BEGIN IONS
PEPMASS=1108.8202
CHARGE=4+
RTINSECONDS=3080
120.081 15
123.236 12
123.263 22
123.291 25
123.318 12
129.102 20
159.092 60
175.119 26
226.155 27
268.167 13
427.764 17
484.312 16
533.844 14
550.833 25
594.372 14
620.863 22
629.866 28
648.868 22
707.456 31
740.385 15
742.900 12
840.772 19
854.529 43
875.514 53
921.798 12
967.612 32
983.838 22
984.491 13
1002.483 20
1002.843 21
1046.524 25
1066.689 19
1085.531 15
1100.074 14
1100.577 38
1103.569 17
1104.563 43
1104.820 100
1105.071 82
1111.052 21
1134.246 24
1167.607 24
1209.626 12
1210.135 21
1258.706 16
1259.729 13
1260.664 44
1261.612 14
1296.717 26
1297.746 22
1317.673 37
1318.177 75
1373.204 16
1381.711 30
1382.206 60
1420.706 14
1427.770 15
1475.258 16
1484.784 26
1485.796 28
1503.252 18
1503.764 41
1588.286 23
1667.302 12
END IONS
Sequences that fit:
#1 RPNIILFLVDDMGWQDTSLPFWREEDGTPKPTFLNKR - 90%
Modifications: none; Monoisotopic mass: 4431.2474 Da; Explained intensity: 70%; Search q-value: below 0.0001; Protein match: Sulfatase (Amuc_1755, B2UML7); Organism: Akkermansia muciniphila; Residues the ladder does not order: R1-I5, D16-T17, S18-D26, G27-T28, P29-K30, P31-K36
Peak annotations:
120.081,F immonium
159.092,W immonium
175.119,y(1)
226.155,PK internal
427.764,b(7)++
484.312,b(8)++
533.844,b(9)++
550.833,y(9)++
594.372,b(5)
620.863,y(11)-H2O++
629.866,y(11)++
648.868,b(11)++
707.456,b(6)
742.900,b(13)++
854.529,b(7)
875.514,y(7)
967.612,b(8)
1002.483,y(25)+++
1066.689,b(9)
1100.577,y(18)-H2O++
1104.563,parent-NH3++++
1104.820,parent-NH3++++ isotope
1105.071,parent-NH3++++ 2nd isotope
1209.626,y(20)++
1210.135,y(20)++ isotope
1258.706,y(11)
1296.717,b(11)
1317.673,y(22)++
1318.177,y(22)++ isotope
1373.204,y(23)-NH3++
1381.711,y(23)++
1382.206,y(23)++ isotope
1427.770,b(12)
1484.784,b(13)
1485.796,y(13)-NH3
1503.252,y(25)++
1503.764,y(25)++ isotope

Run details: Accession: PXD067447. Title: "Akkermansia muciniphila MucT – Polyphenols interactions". Material from Akkermansia muciniphila ATCC BAA-835 was analysed. The sample: strain: MucT (ATCC BAA-835); material: cells; medium: basal medium; treatment: vehicle control; time: 12 h. Digestion of the proteins employed trypsin. Note that the data were acquired on Orbitrap Exploris 480 with HCD fragmentation.